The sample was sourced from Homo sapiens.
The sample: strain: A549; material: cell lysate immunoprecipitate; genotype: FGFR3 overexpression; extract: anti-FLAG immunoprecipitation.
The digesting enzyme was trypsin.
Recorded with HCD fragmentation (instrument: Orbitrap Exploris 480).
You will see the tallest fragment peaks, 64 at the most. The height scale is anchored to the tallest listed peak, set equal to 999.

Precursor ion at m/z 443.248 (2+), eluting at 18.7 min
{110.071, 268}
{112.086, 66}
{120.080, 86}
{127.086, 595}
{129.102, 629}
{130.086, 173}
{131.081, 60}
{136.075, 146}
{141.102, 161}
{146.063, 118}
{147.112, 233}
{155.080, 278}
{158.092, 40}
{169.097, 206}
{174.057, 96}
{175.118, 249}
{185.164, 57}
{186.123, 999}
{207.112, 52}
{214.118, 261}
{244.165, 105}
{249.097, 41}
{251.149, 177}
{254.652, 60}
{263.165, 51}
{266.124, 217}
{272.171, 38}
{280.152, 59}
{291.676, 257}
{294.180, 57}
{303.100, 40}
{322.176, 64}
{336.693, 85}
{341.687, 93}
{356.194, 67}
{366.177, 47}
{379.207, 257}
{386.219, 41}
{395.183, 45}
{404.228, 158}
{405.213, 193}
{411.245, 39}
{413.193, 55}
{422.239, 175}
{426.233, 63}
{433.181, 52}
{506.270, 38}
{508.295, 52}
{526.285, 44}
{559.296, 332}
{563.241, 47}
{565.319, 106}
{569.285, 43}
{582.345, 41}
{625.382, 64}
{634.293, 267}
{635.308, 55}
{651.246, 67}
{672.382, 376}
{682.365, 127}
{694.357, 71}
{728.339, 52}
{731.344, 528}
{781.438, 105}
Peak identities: 110.071 -> H immonium, 120.080 -> F immonium, 129.102 -> y1-H2O+, 130.086 -> y1-NH3+, 147.112 -> y1+, 186.123 -> a2+, 214.118 -> b2+, 280.152 -> y4++, 294.180 -> y2+, 336.693 -> y5++, 379.207 -> int IHQ, 404.228 -> y3-H2O+, 405.213 -> y3-NH3+, 413.193 -> int HQF, 422.239 -> y3+, 559.296 -> y4+, 672.382 -> y5+
Proposed peptide: NVIHQFK
Confidence: 99%
Other contenders: -
Molecular formula: C41H64N12O10; Monoisotopic mass: 884.4868 Da; Share of listed intensity explained: 45%; Source protein: Lysine-specific demethylase 9 (RSBN1, Q5VWQ0); Location: 681-687; Taxon: Homo sapiens; Measured neutral mass: 884.481 Da; Residues whose order the peaks leave open: N1-V2